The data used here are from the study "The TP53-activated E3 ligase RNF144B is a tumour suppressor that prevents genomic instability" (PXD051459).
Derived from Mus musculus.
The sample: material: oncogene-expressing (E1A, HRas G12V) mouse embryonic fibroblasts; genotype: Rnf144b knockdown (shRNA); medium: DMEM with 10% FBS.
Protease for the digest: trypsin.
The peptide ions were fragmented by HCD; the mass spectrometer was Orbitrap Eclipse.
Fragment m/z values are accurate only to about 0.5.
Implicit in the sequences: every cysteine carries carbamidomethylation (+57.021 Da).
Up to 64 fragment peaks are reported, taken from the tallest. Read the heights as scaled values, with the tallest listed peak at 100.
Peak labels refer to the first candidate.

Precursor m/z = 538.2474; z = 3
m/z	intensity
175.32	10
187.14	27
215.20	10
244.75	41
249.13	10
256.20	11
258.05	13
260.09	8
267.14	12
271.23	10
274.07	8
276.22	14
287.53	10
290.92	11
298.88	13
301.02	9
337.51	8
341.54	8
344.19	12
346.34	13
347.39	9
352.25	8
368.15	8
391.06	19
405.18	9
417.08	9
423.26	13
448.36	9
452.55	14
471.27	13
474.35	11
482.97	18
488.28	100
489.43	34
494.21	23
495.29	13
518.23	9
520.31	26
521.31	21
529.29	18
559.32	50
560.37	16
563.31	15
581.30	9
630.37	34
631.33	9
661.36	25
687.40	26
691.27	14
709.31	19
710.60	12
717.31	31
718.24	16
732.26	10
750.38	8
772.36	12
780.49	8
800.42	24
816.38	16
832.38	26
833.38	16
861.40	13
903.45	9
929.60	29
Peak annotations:
y4	488.28
y4^2+	244.75
y5	559.32
y6	630.37
y7	717.31
y8	832.38
y9	903.45
b2	267.14
b4	423.26
b5	494.21
b6	581.30
b7	709.31
b9^2+	448.36
b2-18	249.13
b4-18	405.18
b7-18	691.27
y3 or b8^2+	391.06
y4 M+1	489.43
y5 M+1	560.37
y6 M+1	631.33
y7 M+1	718.24
y8 M+1	833.38
Leading candidate: EHGVASQADSAAPSER picked at isotope +1, 85%; or anything else, 15%
Molecular formula: C64H102N22O27
Theoretical neutral mass: 1610.7285 Da
Source protein: DnaJ homolog subfamily C member 2 (Dnajc2, P54103)
Location: 528-543
Protein's organism: Mus musculus
Measured neutral mass: 1611.720 Da (M+1 peak)
Residues the ladder does not order: E1-H2, G3-V4, P13-R16